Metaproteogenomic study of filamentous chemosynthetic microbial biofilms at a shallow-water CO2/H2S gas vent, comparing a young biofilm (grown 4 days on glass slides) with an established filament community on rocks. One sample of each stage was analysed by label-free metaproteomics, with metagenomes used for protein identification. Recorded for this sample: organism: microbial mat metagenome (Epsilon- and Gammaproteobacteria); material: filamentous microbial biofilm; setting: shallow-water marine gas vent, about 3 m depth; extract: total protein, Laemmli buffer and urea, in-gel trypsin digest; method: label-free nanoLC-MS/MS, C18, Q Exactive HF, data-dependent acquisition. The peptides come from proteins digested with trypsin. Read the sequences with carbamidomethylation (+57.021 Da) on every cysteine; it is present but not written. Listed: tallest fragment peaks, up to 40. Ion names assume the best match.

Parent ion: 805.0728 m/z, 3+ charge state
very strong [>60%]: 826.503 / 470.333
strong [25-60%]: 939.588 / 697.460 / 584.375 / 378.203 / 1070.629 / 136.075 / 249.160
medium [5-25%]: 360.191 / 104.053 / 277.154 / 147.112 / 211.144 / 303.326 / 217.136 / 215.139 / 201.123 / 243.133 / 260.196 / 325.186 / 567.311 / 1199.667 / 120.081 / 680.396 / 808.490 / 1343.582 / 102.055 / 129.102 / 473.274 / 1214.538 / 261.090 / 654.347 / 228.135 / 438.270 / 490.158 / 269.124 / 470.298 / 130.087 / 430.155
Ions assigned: 147.112: y1, 260.196: y2, 470.333: y4, 584.375: y5, 697.460: y6, 826.503: y7, 939.588: y8, 470.298: y8^2+, 1070.629: y9, 1199.667: y10, 277.154: b2, 378.203: b3, 654.347: b5, 1214.538: b10, 1343.582: b11, 129.102: y1-H2O, 130.087: y1-NH3, 808.490: y7-H2O, 360.191: b3-H2O, 473.274: b4-H2O, 249.160: a2, 211.144: PL internal, 215.139: TL internal, 228.135: IN internal, 243.133: IE internal, 261.090: ME internal, 325.186: INP internal, 430.155: ENDA internal, 438.270: INPL internal, 490.158: MEND internal, 102.055: imm. E, 104.053: imm. M, 136.075: imm. Y
Hits:
  LYTLYMENDAEMIEINPLIK: 0.99
Modifications: none
Formula: C109H173N23O34S2
Calculated monoisotopic mass: 2412.1957 Da
Precursor mass error: +0.4 ppm
Share of listed intensity explained: 88%
Backbone bonds with an ion: 12 of 19
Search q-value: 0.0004
Observed mass: 2412.197 Da
Residues whose order the peaks leave open: L1-Y2, L4-Y5, M6-A10, P17-L18